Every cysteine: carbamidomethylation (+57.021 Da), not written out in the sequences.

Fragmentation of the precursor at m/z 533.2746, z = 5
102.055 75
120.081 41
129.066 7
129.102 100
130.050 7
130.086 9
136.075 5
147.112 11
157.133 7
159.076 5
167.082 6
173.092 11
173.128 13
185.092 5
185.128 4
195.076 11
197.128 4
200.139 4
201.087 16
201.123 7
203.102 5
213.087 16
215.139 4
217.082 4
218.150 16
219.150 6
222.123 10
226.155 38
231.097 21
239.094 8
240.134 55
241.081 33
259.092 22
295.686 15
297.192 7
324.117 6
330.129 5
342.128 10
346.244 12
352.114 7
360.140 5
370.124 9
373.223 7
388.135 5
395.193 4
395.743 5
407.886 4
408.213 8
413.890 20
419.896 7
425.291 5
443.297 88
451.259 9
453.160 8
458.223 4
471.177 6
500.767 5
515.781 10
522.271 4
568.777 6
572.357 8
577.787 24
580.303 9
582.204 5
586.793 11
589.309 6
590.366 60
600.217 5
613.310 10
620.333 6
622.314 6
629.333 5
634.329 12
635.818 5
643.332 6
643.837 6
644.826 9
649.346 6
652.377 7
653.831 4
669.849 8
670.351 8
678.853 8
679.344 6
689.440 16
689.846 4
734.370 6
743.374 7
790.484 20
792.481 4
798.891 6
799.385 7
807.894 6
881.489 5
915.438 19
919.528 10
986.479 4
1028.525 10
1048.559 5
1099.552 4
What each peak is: 147.112 y1+, 218.150 y2+, 346.244 y3+, 443.297 y4+, 590.366 y5+, 295.686 y5++, 689.440 y6+, 790.484 y7+, 395.743 y7++, 919.528 y8+, 1048.559 y9+, 589.309 y10++, 653.831 y11++, 522.271 b9++, 586.793 b10++, 643.332 b11++, 678.853 b12++, 743.374 b13++, 807.894 b14++, 129.102 y1-H2O+, 130.086 y1-NH3+, 200.139 y2-H2O+, 201.123 y2-NH3+, 451.259 y8-H2O++, 515.781 y9-H2O++, 580.303 y10-H2O++, 644.826 y11-H2O++, 240.134 b2-H2O+, 577.787 b10-H2O++, 634.329 b11-H2O++, 669.849 b12-H2O++, 734.370 b13-H2O++, 798.891 b14-H2O++, 799.385 b14-NH3++, 102.055 a1+, 157.133 IA-CO internal, 173.092 AE-CO internal, 185.128 IA internal, 201.087 AE internal, 203.102 TE-CO internal, 213.087 TE-H2O internal, 226.155 KP internal, 231.097 TE internal, 241.081 EE-H2O internal, 259.092 EE internal, 297.192 PKA internal, 330.129 AEE internal, 342.128 TEE-H2O internal, 360.140 TEE internal, 370.124 EEE-H2O internal, 373.223 FPK internal, 388.135 EEE internal, 120.081 imm. F, 643.837 b11++ isotope, 670.351 b12-H2O++ isotope
Ranked matches:
1. EKPKSDKTEEIAEEEETVFPKAK [99%]
Calculated mass: 2661.3385 Da
Precursor mass error: -0.7 ppm
Share of listed intensity explained: 76%
Bond coverage: 14 of 22
Protein match: Nucleolar RNA helicase 2 (DDX21, Q9NR30)
Position in protein: 34-56
Precursor neutral mass: 2661.337 Da
Order not shown by the fragments: E1-E9

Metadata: The sample material stems from Homo sapiens. The study examines PRMT5, a symmetric arginine dimethyltransferase, and its interacting nuclear and mitochondrial proteins in human cells, and evaluates arginine methylation of these partners. Recorded for this sample: treatment: untreated. Peptides were produced with trypsin as the protease. Mass spectrometer Orbitrap Exploris 240, fragmentation HCD.